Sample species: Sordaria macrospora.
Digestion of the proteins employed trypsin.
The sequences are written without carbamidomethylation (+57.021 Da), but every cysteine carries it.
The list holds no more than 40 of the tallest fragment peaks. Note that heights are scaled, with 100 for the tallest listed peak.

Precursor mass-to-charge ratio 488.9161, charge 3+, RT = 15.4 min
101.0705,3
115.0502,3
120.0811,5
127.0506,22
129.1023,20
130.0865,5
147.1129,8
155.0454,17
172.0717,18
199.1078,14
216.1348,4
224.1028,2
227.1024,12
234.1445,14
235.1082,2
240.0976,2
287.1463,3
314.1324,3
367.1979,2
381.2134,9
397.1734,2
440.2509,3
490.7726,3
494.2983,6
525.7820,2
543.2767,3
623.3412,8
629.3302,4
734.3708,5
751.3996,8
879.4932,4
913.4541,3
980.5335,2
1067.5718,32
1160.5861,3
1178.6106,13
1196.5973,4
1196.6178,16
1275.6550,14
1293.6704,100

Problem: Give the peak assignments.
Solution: immonium Q 101.0705 | immonium F 120.0811 | y1-H2O 129.1023 | y1-NH3 130.0865 | y1 147.1129 | b2-NH3 155.0454 | b2 172.0717 | internal PE-CO 199.1078 | y2-H2O 216.1348 | internal PE 227.1024 | y2 234.1445 | internal FS 235.1082 | internal PES 314.1324 | y6-H2O^2+ 367.1979 | y3 381.2134 | y7^2+ 440.2509 | y8^2+ 490.7726 | y4 494.2983 | y9-NH3^2+ 525.7820 | internal PESTK 543.2767 | y5 623.3412 | y6-NH3 734.3708 | y6 751.3996 | y7 879.4932 | y8 980.5335 | y9 1067.5718 | y10-H2O 1178.6106 | y10 1196.6178 | y11-H2O 1275.6550 | y11 1293.6704

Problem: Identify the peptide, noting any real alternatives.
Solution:
1. GNPESTKQELFSK (firm)